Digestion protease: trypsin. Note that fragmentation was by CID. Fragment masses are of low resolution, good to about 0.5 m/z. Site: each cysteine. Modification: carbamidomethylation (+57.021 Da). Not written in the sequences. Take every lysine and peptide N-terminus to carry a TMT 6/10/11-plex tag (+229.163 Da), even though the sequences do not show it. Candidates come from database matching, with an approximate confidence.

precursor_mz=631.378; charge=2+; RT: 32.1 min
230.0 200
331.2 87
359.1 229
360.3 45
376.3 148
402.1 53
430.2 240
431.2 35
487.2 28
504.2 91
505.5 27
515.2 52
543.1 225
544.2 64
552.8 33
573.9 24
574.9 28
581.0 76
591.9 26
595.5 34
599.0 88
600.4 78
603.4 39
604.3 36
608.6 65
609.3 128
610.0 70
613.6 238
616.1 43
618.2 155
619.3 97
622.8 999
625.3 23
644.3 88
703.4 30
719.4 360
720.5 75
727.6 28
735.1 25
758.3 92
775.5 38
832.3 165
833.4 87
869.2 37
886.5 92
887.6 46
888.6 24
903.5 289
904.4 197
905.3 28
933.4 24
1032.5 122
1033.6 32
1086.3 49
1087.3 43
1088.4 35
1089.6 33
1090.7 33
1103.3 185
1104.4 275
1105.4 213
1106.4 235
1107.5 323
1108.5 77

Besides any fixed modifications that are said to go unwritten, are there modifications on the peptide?
None.

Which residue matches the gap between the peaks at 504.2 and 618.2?
That is a gap of 114.0, so it matches asparagine (N) (residue mass 114.0).

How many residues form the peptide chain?
Its length is 7 residues.

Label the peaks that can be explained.
- 331.2: a1
- 359.1: b1
- 376.3: y1
- 402.1: a2
- 430.2: b2
- 431.2: b2 isotope
- 487.2: y2-NH3
- 504.2: y2
- 515.2: a3
- 543.1: b3
- 544.2: b3 isotope
- 600.4: y3-H2O
- 618.2: y3
- 644.3: b4
- 719.4: y4
- 720.5: y4 isotope
- 758.3: b5
- 832.3: y5
- 833.4: y5 isotope
- 886.5: b6 or y6-NH3
- 903.5: y6
- 904.4: y6 isotope

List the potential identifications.
#1 EALTNQK - 99%

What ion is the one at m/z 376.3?
The ion y1 gives the peak at m/z 376.3; it corresponds to the last residue (K), charge 1+.

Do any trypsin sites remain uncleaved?
The peptide contains none.